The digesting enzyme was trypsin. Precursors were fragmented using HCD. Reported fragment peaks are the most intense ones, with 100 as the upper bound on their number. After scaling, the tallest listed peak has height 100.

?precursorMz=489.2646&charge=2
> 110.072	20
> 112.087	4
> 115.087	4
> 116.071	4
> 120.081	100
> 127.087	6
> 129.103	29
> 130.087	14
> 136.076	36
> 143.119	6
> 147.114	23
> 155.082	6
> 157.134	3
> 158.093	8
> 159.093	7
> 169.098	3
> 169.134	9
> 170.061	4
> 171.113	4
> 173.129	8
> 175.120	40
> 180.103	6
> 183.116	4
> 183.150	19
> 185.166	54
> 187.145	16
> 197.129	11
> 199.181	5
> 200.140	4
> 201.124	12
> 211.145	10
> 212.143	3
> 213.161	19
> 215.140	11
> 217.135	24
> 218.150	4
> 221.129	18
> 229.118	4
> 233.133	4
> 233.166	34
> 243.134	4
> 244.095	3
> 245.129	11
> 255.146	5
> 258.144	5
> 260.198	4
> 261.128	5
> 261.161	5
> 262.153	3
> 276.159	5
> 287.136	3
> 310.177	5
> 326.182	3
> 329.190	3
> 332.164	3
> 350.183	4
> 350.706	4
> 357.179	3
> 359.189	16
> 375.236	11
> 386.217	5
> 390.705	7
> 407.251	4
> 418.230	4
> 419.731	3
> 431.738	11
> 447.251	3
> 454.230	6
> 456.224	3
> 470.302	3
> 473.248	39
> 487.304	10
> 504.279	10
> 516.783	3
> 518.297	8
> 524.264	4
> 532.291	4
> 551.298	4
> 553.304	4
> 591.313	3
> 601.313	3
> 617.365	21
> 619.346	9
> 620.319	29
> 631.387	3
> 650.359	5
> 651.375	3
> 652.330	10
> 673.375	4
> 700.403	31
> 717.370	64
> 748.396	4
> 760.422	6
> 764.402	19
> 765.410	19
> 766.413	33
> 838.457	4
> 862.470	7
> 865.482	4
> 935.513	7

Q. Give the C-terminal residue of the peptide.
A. R, arginine.

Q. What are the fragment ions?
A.
- 175.120: y1
- 386.217: y4
- 473.248: y5
- 620.319: y6
- 717.370: y7
- 359.189: y7++
- 261.161: b2
- 158.093: y1-NH3
- 255.146: y2-NH3
- 456.224: y5-NH3
- 350.183: y7-H2O++
- 233.166: a2
- 332.164: int PFS
- 112.087: Imm-R-NH3
- 120.081: Imm-F

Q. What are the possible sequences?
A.
1) FIPFSGGPR: confident, 99%

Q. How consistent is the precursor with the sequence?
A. Calculated m/z 489.2638 implies an error of +1.6 ppm.

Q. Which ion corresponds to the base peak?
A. The m/z 120.081 peak is Imm-F, meaning the immonium ion of phenylalanine.

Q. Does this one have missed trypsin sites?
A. No missed sites.